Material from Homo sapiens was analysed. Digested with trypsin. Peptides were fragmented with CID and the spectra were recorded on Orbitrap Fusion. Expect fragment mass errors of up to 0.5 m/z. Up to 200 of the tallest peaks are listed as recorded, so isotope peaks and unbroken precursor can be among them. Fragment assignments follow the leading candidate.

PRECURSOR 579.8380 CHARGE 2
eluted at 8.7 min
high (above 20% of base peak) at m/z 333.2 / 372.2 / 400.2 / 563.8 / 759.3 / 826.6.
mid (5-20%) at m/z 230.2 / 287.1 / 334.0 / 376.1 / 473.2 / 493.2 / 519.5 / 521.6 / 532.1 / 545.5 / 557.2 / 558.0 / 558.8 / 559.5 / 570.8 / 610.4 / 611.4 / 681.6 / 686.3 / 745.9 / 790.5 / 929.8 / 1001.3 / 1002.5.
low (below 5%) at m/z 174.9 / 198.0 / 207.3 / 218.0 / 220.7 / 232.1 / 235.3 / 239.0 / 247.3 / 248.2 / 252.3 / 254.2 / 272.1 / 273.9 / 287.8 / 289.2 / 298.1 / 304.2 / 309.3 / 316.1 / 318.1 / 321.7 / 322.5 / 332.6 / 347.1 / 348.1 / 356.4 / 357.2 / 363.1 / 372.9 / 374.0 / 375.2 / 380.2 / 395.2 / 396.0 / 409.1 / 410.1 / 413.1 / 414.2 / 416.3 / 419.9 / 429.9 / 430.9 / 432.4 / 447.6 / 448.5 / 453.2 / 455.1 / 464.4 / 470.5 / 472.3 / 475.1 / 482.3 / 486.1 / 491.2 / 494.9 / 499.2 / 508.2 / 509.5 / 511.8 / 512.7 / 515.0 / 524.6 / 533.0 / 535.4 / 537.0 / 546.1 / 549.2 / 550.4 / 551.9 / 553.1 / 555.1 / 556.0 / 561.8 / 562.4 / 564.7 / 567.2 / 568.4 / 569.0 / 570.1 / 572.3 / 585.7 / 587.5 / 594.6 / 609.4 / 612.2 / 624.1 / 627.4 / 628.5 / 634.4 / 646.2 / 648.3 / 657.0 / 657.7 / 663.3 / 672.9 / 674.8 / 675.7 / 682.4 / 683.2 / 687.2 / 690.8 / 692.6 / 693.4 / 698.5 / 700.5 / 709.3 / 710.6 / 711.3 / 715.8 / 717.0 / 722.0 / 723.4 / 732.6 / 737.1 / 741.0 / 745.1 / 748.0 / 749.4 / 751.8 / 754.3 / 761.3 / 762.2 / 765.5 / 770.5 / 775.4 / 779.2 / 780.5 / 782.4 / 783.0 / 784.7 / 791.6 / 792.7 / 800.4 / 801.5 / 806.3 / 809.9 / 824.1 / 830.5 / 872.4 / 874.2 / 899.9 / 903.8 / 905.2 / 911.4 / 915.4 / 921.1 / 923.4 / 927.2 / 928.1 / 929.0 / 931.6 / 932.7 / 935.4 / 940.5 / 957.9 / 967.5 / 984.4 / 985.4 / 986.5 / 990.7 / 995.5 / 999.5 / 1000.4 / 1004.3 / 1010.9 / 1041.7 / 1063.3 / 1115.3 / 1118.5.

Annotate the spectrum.
y3 333.2, y5 549.2, y7 759.3, y8 872.4, b1 287.1, b2 400.2, b4 610.4, b5 711.3, b6 826.6, b8 984.4, y3-NH3 316.1, y5-NH3 532.1, a2 372.2, prec-H2O++ 570.8, y5-NH3 13C 533.0, b8 13C 985.4

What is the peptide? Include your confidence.
- (+229.16)-GIPITDTGR | 99%

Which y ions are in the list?
y3, y5, y7 and y8.

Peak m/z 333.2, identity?
That peak, m/z 333.2, is y3: the last 3 residues (TGR), charge 1+.

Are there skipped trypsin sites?
No site was missed.

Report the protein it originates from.
Inosine-5'-monophosphate dehydrogenase 2 (IMPDH2, P12268), residues 141 to 149.